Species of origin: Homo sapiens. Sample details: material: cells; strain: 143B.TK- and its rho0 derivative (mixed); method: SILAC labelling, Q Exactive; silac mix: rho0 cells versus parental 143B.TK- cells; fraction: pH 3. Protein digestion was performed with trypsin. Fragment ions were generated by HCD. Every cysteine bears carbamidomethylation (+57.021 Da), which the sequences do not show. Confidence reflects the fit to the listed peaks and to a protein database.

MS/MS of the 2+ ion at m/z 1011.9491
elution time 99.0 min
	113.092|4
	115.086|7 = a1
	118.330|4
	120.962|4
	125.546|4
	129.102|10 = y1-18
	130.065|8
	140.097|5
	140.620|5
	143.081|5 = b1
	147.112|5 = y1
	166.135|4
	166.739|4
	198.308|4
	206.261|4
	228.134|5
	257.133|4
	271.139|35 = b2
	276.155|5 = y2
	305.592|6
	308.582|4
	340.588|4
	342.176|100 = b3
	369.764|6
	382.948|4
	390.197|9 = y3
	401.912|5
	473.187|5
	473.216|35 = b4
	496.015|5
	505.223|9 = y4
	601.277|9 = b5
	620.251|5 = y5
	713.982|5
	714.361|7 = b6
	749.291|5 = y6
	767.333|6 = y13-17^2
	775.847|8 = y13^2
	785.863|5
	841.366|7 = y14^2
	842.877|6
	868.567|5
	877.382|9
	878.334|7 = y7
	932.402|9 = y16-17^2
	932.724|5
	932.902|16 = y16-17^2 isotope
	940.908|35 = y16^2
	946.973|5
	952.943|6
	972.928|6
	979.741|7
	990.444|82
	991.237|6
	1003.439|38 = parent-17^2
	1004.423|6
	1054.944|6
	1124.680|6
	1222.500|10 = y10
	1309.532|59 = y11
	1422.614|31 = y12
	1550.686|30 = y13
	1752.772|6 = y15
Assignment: (+43.01)-VQAMQISSEKEEDDNEK
Conf.: 0.99
Not ruled out: none found
Elemental formula: C80H131N23O36S; Monoisotopic mass: 2021.8848 Da; Explained intensity: 66%; Bonds covered: 14 of 16; From protein: Protein CDV3 homolog (CDV3, Q9UKY7); Organism: Homo sapiens; Neutral mass: 2021.884 Da